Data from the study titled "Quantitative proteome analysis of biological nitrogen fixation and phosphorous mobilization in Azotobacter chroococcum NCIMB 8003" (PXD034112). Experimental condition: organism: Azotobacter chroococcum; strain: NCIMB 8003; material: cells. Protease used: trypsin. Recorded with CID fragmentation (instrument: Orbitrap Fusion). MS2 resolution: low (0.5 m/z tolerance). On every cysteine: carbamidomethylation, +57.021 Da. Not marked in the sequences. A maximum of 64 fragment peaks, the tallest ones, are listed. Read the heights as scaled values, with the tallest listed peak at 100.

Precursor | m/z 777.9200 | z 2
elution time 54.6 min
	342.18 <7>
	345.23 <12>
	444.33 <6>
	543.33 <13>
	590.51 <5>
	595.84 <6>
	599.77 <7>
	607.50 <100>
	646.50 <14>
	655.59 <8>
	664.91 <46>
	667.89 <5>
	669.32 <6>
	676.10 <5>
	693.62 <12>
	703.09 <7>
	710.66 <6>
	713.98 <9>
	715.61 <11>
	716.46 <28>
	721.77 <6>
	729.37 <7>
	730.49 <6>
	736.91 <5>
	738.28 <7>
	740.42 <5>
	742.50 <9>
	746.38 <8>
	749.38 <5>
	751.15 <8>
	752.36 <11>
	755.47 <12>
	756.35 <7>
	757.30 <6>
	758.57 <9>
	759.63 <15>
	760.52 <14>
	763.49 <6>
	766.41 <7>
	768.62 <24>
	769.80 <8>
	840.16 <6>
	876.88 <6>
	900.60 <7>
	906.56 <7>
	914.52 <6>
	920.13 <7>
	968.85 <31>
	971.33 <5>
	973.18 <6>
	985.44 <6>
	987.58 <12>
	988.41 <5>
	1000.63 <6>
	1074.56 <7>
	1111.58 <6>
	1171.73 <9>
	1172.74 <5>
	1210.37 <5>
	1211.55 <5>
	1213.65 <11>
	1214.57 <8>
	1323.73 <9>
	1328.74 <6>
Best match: LLDPESQGGDVVIGR
Probability correct: 99%
Mods: none; Formula: C66H111N19O24; Monoisotopic mass: 1553.8049 Da; Precursor error: +13.2 ppm; Backbone bonds with an ion: 9 of 14; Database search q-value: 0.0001; Neutral mass: 1553.825 Da; Order not shown by the fragments: P4-E5, Q7-G8, G9-D10, G14-R15
Peak annotations: 345.23 [y3] | 444.33 [y4] | 543.33 [y5] | 715.61 [y7] | 900.60 [y9] | 987.58 [y10] | 1213.65 [y12] | 607.50 [y12^2] | 1328.74 [y13] | 664.91 [y13^2] | 342.18 [b3] | 1111.58 [b11] | 1323.73 [b13] | 766.41 [b7-17] | 755.47 [y8-17 or a7] | 988.41 [y10 isotope] | 1214.57 [y12 isotope]